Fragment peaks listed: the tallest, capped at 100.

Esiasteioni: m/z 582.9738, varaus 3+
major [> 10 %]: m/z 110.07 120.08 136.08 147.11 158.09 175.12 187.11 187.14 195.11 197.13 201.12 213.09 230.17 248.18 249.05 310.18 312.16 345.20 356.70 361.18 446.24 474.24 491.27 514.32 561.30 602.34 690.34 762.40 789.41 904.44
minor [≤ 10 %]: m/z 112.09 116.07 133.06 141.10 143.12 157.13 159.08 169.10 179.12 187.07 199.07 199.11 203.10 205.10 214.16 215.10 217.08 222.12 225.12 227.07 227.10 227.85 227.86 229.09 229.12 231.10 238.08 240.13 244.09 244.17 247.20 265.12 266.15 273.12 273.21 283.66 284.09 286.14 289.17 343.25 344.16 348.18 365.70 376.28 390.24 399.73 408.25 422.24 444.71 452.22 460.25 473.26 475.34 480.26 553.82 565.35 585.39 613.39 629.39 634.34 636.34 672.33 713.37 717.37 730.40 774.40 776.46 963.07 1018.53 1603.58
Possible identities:
#1 DEK(tmt)QIDVETVADR | 0.99
Elemental formula: C70[13C]4H124N19[15N]O28
Calculated monoisotopic mass: 1745.8998 Da
Precursor mass error: -0.2 ppm
Backbone bonds with an ion: 9 of 12
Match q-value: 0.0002
Organism: Drosophila melanogaster
Residues the ladder does not order: D1-K3, A11-D12
What each peak is: 175.12 is y1 | 602.34 is b3 | 230.17 is intact tag | 561.30 is y5 | 690.34 is y6 | 356.70 is b4-H2O 2+ | 904.44 is y8 | 789.41 is y7 | 158.09 is y1-NH3 | 361.18 is y3 | 672.33 is y6-H2O | 365.70 is b4 2+ | 344.16 is y3-NH3 | 730.40 is b4 | 227.07 is b2-H2O | 460.25 is y4 | 112.09 is imm(R-NH3) | 217.08 is a2 | 713.37 is b4-NH3 | 273.12 is y2-NH3 | 422.24 is b5 2+ | 286.14 is VAD internal

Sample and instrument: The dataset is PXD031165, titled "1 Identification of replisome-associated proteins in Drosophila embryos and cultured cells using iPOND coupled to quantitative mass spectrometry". Material from Drosophila melanogaster was analysed. The sample: extract: iPOND streptavidin pull-down of EdU-labelled nascent chromatin; multiplexed conditions: EdU pulse and thymidine chase replicates. The peptides come from proteins digested with trypsin. The method of fragmentation was HCD.